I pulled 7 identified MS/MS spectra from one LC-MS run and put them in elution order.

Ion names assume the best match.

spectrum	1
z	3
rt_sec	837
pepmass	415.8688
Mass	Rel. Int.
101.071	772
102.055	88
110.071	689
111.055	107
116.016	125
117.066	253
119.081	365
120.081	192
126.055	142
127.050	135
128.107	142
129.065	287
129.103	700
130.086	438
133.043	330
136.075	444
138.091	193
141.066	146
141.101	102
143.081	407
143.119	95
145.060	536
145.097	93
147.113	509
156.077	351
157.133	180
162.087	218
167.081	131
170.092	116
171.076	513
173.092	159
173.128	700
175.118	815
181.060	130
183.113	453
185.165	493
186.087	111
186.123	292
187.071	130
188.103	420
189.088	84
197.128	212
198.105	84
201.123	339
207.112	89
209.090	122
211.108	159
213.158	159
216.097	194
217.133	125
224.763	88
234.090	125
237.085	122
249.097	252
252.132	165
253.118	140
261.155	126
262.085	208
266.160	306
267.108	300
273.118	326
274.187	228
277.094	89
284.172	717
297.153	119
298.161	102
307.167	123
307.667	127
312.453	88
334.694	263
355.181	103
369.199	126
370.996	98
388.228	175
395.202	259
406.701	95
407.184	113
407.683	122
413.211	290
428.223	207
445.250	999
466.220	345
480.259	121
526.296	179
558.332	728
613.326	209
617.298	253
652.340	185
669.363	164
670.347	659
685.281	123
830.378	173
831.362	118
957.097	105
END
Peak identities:
102.055 immonium E
110.071 immonium H
129.103 y1-H2O
130.086 y1-NH3
133.043 immonium C(cam)
147.113 y1
188.103 a2
198.105 y3-H2O(2+)
207.112 y3(2+)
216.097 b2
266.160 y2-H2O
284.172 y2
297.153 b3-H2O
298.161 y5-H2O(2+)
307.167 y5(2+)
395.202 y3-H2O
407.184 y7-NH3(2+)
413.211 y3
466.220 y8(2+)
526.296 y4
613.326 y5
652.340 y6-H2O
670.347 y6
830.378 y7
Suggested sequence: NTVTC(cam)GSIEHK
Confidence: 0.99
Next best: none in contention

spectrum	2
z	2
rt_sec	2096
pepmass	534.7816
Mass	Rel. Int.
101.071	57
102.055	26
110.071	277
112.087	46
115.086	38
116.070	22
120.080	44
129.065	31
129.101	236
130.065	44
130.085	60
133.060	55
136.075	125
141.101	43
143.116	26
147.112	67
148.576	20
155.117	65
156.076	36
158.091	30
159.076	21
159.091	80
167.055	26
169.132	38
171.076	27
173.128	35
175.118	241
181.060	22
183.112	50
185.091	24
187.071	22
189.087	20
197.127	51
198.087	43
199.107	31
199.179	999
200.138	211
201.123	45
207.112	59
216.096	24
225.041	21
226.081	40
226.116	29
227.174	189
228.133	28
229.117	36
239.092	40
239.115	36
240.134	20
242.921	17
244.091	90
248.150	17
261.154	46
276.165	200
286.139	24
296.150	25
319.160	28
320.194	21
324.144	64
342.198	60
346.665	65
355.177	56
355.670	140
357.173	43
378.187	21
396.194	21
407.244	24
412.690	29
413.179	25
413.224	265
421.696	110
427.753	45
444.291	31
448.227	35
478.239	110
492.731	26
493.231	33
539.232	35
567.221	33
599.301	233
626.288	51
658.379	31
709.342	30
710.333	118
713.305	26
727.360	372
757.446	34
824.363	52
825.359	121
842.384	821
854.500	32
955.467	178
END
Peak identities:
101.071 immonium Q
110.071 immonium H
112.087 immonium R-NH3
158.091 y1-NH3
159.091 immonium W
175.118 y1
199.179 a2
201.123 internal ID-CO
216.096 internal DQ-CO
227.174 b2
229.117 internal ID
244.091 internal DQ
276.165 y2
296.150 internal WH-CO
324.144 internal WH
342.198 b3
355.177 y5-H2O(2+)
355.670 y5-NH3(2+)
357.173 internal IDQ
396.194 y3-NH3
412.690 y6-H2O(2+)
413.179 y6-NH3(2+)
413.224 y3
421.696 y6(2+)
478.239 y7(2+)
599.301 y4
709.342 y5-H2O
710.333 y5-NH3
727.360 y5
825.359 y6-NH3
842.384 y6
955.467 y7
Suggested sequence: IIDQWHTR
Confidence: 0.99
Next best: none in contention

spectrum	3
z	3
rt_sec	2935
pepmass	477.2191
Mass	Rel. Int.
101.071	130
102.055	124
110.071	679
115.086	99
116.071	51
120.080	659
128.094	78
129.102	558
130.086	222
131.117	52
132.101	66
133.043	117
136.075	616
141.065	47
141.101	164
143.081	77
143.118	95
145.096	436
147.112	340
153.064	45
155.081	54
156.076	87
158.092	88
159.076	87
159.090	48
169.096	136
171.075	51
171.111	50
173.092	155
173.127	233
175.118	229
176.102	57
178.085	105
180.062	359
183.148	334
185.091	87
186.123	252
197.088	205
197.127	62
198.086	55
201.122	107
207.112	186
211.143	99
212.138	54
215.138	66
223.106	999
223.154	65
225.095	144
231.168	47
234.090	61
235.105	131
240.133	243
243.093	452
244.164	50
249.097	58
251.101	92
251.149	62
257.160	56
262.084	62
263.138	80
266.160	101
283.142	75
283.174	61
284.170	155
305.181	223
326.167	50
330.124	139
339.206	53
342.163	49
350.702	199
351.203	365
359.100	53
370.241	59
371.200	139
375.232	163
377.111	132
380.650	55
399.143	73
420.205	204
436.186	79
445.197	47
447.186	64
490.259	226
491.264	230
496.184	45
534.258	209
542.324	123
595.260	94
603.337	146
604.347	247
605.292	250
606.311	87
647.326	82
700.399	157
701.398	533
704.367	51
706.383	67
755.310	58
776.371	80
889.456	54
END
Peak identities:
110.071 immonium H
120.080 immonium F
129.102 y1-H2O
130.086 y1-NH3
133.043 a1
136.075 immonium Y
147.112 y1
234.090 a2
262.084 b2
266.160 y2-H2O
284.170 y2
359.100 b3-H2O
371.200 y3
377.111 b3
534.258 y4
704.367 y6
Suggested sequence: C(cam)TDFTTVAYSHK
Confidence: 0.99
Next best: none in contention

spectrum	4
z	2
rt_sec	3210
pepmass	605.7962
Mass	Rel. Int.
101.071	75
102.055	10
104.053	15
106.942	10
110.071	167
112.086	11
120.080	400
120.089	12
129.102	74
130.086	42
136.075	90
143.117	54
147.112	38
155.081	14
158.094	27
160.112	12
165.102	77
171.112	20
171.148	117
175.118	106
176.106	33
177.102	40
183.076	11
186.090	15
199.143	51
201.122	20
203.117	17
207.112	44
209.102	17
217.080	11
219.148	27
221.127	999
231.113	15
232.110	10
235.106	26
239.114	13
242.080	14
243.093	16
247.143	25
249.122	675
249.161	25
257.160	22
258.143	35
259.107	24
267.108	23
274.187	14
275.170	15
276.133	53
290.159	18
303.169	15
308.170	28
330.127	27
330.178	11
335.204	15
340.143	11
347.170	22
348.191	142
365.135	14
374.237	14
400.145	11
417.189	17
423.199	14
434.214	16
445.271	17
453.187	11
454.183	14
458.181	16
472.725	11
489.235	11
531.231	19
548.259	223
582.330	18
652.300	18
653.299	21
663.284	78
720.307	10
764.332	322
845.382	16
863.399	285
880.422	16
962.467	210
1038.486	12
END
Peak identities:
112.086 immonium R-NH3
120.080 immonium F
158.094 y1-NH3
171.148 internal VV-CO
175.118 y1
199.143 internal VV
201.122 internal VT
217.080 internal TD
219.148 internal FV-CO
221.127 a2
231.113 b2-H2O
247.143 internal FV
249.122 b2
257.160 y2-NH3
274.187 y2
330.178 b3-H2O
348.191 b3
417.189 y3-NH3
423.199 y7-H2O(2+)
434.214 y3
531.231 y4-NH3
548.259 y4
663.284 y5
764.332 y6
845.382 y7-H2O
863.399 y7
962.467 y8
Suggested sequence: TFVVTDNC(cam)VR
Confidence: 0.99
Next best: none in contention

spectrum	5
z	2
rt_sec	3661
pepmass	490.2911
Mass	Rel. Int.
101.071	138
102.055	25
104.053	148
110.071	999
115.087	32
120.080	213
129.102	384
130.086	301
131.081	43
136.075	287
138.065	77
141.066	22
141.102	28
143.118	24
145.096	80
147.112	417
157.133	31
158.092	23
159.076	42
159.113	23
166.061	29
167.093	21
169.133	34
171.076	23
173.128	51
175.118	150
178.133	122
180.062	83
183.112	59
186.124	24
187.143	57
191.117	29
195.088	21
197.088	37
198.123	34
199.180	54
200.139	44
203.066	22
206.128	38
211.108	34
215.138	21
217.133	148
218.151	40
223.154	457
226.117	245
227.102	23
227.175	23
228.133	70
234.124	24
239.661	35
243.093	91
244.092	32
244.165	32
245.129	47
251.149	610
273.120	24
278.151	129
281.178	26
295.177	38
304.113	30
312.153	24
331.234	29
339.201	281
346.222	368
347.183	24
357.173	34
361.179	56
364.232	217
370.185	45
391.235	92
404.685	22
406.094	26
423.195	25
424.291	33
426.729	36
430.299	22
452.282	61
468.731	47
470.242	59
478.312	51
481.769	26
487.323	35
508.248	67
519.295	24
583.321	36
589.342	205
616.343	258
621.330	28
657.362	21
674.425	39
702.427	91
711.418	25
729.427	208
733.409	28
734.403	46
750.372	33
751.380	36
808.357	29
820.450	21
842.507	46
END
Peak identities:
101.071 immonium Q
104.053 immonium M
110.071 immonium H
129.102 y1-H2O
130.086 y1-NH3
147.112 y1
198.123 internal PQ-CO
199.180 internal LL-CO
223.154 a2
226.117 internal PQ
227.175 internal LL
245.129 internal LM
251.149 b2
278.151 y2
295.177 b5(2+)
339.201 internal LPQ
346.222 b3-H2O
364.232 b3
391.235 y3
452.282 internal LLPQ
470.242 internal PQLM
481.769 precursor-NH3(2+)
519.295 y4
589.342 b5
616.343 y5
702.427 b6
729.427 y6
842.507 y7
Suggested sequence: HLLPQLMK
Confidence: 0.99
Next best: none in contention

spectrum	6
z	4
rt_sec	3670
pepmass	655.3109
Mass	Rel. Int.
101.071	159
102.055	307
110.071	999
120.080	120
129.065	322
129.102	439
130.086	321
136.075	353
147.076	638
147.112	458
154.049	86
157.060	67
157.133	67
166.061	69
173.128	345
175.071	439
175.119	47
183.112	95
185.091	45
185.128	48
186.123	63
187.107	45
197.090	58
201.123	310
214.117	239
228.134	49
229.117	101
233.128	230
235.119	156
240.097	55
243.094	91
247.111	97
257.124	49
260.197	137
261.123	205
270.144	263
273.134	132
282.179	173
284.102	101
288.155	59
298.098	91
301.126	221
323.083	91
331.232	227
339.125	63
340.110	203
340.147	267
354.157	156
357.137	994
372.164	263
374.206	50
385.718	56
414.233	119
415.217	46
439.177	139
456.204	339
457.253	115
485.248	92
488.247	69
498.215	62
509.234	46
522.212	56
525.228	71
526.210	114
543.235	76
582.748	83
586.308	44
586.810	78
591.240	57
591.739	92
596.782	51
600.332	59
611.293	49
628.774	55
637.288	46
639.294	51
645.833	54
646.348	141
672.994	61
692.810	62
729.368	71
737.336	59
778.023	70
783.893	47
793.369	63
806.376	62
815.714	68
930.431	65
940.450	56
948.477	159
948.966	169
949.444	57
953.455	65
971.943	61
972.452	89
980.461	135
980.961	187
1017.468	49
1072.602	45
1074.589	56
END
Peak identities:
101.071 immonium Q
102.055 immonium E
110.071 immonium H
129.102 y1-H2O
130.086 y1-NH3
136.075 immonium Y
147.076 a2
147.112 y1
157.060 b2-H2O
175.071 b2
260.197 y2
270.144 b3-H2O
288.155 b3
331.232 y3
372.164 internal AYH
374.206 internal PYL
485.248 internal LAYH
488.247 internal PYLN
509.234 y9(2+)
600.332 y6-CH4SO
628.774 y11-NH3(2+)
637.288 y11(2+)
692.810 y12-NH3(2+)
793.369 y7
930.431 y8
971.943 y17-NH3(2+)
972.452 y17-NH3(2+) isotope
980.461 y17(2+)
980.961 y17(2+) isotope
1017.468 y9
Suggested sequence: SSLAYHPYLNAQQQSHEM(ox)ADALK
Confidence: 0.90
Next best: none in contention

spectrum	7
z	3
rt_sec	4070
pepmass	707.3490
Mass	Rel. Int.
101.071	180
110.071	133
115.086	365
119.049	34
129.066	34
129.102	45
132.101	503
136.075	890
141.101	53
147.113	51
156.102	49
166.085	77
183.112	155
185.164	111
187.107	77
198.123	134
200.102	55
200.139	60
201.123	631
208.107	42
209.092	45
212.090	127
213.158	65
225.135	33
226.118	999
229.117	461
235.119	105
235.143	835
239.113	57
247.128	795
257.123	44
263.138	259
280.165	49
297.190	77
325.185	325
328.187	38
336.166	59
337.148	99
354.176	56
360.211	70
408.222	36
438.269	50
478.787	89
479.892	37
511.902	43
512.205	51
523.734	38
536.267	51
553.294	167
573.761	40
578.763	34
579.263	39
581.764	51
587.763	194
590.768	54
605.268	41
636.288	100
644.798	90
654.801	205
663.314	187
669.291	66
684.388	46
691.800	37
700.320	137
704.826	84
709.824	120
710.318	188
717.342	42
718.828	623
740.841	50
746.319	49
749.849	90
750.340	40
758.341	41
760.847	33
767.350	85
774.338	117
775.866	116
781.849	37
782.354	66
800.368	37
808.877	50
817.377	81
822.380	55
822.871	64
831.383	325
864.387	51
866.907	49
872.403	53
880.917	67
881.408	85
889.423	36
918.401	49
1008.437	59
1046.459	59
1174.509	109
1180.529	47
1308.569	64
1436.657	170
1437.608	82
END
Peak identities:
101.071 immonium Q
110.071 immonium H
132.101 y1
136.075 immonium Y
185.164 internal VL-CO
198.123 internal QP-CO
200.102 internal AQ
213.158 internal VL
226.118 internal QP
229.117 y2-H2O
235.119 internal HP
235.143 a2
239.113 internal HT
247.128 y2
257.123 internal QQ
263.138 b2
325.185 internal PQV
328.187 internal VLD
336.166 internal PHT
354.176 internal QQP
360.211 y3
438.269 internal PQVL
553.294 internal PQVLD
581.764 b11-H2O(2+)
590.768 b11(2+)
654.801 b12(2+)
663.314 internal PHTAQQ
684.388 y6
709.824 b13-H2O(2+)
710.318 b13-NH3(2+)
718.828 b13(2+)
758.341 b14-H2O(2+)
767.350 b14(2+)
774.338 b7
822.380 b15-H2O(2+)
822.871 b15-NH3(2+)
831.383 b15(2+)
872.403 b16-NH3(2+)
880.917 b16(2+)
1180.529 b11
1436.657 b13
Suggested sequence: VYSGTEHPHTAQQPQVLDI
Confidence: 0.99
Next best: none in contention

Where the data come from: Digested with trypsin. Instrument: Q Exactive; fragmentation: HCD.